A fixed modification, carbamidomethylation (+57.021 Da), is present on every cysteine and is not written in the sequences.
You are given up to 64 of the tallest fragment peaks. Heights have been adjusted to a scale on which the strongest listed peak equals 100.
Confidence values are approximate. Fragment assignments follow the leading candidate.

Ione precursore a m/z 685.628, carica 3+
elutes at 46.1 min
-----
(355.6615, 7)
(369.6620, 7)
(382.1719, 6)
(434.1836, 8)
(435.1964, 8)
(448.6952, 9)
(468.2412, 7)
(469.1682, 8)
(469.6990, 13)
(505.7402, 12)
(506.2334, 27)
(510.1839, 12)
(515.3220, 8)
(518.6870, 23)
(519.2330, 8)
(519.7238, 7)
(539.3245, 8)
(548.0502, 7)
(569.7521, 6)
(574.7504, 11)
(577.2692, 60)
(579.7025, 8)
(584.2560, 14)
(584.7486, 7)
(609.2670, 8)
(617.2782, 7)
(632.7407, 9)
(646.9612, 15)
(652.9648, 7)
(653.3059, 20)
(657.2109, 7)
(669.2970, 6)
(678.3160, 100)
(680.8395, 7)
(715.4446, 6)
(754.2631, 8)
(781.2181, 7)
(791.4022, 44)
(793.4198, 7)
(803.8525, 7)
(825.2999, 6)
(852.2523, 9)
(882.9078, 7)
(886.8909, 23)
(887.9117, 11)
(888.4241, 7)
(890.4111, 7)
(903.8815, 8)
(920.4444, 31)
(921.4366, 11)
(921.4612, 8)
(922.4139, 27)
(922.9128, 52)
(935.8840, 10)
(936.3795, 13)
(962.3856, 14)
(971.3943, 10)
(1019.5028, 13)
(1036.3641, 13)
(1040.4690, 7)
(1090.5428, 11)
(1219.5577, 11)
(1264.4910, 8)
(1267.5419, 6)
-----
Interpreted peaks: 435.20 = y3 +EMR, 506.23 = y4 +A, 577.27 = y5 +A, 678.32 = y6 +T, 791.40 = y7 +L, 920.44 = y8 +E, 1019.50 = y9 +V, 1090.54 = y10 +A, 935.88 = y16++, 971.39 = y17++ +A, 1036.36 = b9, 518.69 = b9++, 632.74 = b11++ +VE, 886.89 = y16-H3PO4++, 903.88 = y16-CH4SO++, 922.41 = y17-H3PO4++, 962.39 = y17-H2O++, 369.66 = b7-H3PO4++, 434.18 = b8-H3PO4++, 469.70 = b9-H3PO4++, 519.23 = b10-H3PO4++, 652.96 = parent-H3PO4+++, 922.91 = y17-H3PO4++ iso1, 936.38 = y16++ iso1
Peptide call: IAS[Phospho]EM[Oxidation]AHEAVELTAAEMR (strong, 90%)
Elemental formula: C81H136N23O33PS2
Share of listed intensity explained: 61%
Bond coverage: 10 of 17
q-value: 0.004
Precursor neutral mass: 2053.862 Da
Residues whose order the peaks leave open: S3-E8, E16-R18

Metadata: The study asks how antifreeze protein III (AFP III) protects cynomolgus macaque sperm during cryopreservation. Sperm proteomes of three groups were compared: fresh sperm, sperm frozen-thawed without AFP III, and sperm frozen-thawed with 0.1 µg/ml AFP III. Enzyme: trypsin. Instrument of acquisition: timsTOF Pro.